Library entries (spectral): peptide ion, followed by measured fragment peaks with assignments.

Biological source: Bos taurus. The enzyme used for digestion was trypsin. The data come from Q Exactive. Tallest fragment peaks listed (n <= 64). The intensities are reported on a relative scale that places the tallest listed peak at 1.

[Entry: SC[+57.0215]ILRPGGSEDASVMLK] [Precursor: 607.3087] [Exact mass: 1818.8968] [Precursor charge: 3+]
Ion m/z	Relative intensity	annotation
104.054	0.107	imm. M
105.067	0.974
110.072	0.172
120.082	0.088
127.087	0.059	internal PG-CO
129.103	0.334	y1-H2O
130.087	0.156	y1-NH3
131.082	0.175
136.076	0.172
147.114	0.333	y1
155.082	0.068	internal PG
175.120	0.084
183.114	0.057
185.166	0.062
196.007	0.060
199.181	0.091	internal IL-CO
200.140	0.081
210.026	0.061
213.034	0.356
220.076	0.300	a2
227.177	0.067	internal IL
246.128	0.141	internal C[+57.0215]I-CO
248.071	0.977	b2
260.198	0.255	y2
268.109	0.057
270.146	0.205
274.123	0.058	internal C[+57.0215]I
285.136	0.434
302.307	0.098
302.318	0.097
361.156	0.121	b3
383.278	0.092	internal ILR
391.239	0.187	y3
394.242	0.074
398.220	0.345
415.764	0.092
476.285	0.074
492.294	0.057
493.221	0.090
577.340	0.089	y5
589.873	0.117
595.793	0.066	y12++
597.830	0.059
598.876	0.088
598.901	0.175
630.342	0.097	b5
648.377	0.131	y6
673.843	0.188	y13++
730.385	0.741	y14++
763.406	0.121	y7
771.402	0.143
786.927	1.000	y15++
812.392	0.074
817.404	0.057
818.385	0.533
886.526	0.108
925.478	0.059
931.470	0.137
985.535	0.095
1182.615	0.093
1190.577	0.138	y12
1200.572	0.082
1313.659	0.144
1426.737	0.070
//
Estimated confidence: 0.99

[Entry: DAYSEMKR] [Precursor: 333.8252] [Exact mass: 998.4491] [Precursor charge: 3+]
Ion m/z	Relative intensity	annotation
102.056	0.079	imm. E
104.054	0.091	imm. M
107.050	0.034
110.072	0.215
115.087	0.059
116.071	0.035
119.050	0.073
120.081	0.143
126.056	0.087
129.103	0.401
130.087	0.202
136.076	1.000	imm. Y
141.066	0.068
147.045	0.035
147.113	0.231
156.077	0.075
158.093	0.036	y1-NH3
159.077	0.210	a2
159.092	0.084
167.082	0.116
171.077	0.101
173.129	0.033
175.087	0.034
175.120	0.620	y1
179.049	0.192
187.072	0.031	b2
189.088	0.112
199.072	0.030
207.114	0.070
213.135	0.061
214.102	0.036
217.083	0.075
223.109	0.036
226.156	0.034
233.922	0.032
244.167	0.301
258.146	0.074
260.198	0.079
266.126	0.030
274.188	0.079
276.157	0.036
287.104	0.069
288.204	0.233
288.977	0.098
292.134	0.059
302.161	0.166
302.312	0.384
325.670	0.030	y5++
332.162	0.067
338.183	0.504
355.199	0.083
360.157	0.126
371.230	0.033
382.119	0.073
405.230	0.076
425.263	0.031
434.256	0.093	y3
451.268	0.189
499.265	0.061
503.284	0.085
530.263	0.036
538.300	0.055
563.299	0.103	y4
650.330	0.185	y5
//
Estimated confidence: 0.98

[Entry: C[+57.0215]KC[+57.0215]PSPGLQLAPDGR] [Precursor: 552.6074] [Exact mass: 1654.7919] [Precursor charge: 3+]
Ion m/z	Relative intensity	annotation
101.072	0.235	imm. Q
110.072	0.073
115.087	0.072
120.081	0.127
129.067	0.107
129.103	0.603
133.044	0.131	a1
136.076	0.165
143.118	0.059
147.113	0.061
150.092	0.128
155.082	0.123	internal PG
157.098	0.067	internal PS-CO
172.072	0.077
172.109	0.110
175.120	0.164	y1
185.093	0.097	internal PS
185.129	0.057	internal LA
185.166	0.061
187.145	0.066
197.129	0.079
210.026	0.198
214.156	0.069	internal LQ-CO
222.615	0.169	y4++
232.141	1.000	y2
242.151	0.116	internal LQ
268.166	0.100	internal PGL
272.107	0.079	b2-NH3
289.134	0.128	b2
302.314	0.348
345.124	0.102	internal C[+57.0215]PS
345.226	0.157
347.168	0.141	y3
369.699	0.065	y7-H2O++
394.167	0.106	b7++
396.226	0.204	internal PGLQ
426.247	0.141
427.195	0.113	y4-NH3
444.222	0.968	y4
445.769	0.153
449.165	0.168	b3
450.709	0.063	b8++
498.234	0.058	y5-NH3
512.285	0.066	y10++
514.738	0.079	b9++
515.259	0.916	y5
544.352	0.069
589.296	0.129
615.240	0.071	b5-H2O
628.343	0.962	y6
633.250	0.220	b5
681.370	0.143
718.339	0.145
738.391	0.074	y7-H2O
739.375	0.216	y7-NH3
756.402	0.402	y7
787.325	0.234	b7
814.402	0.103
890.532	0.084
900.408	0.244	b8
909.481	0.063	y9-NH3
926.507	0.116	y9
1023.561	0.080	y10
1028.467	0.141	b9
//
Estimated confidence: 0.99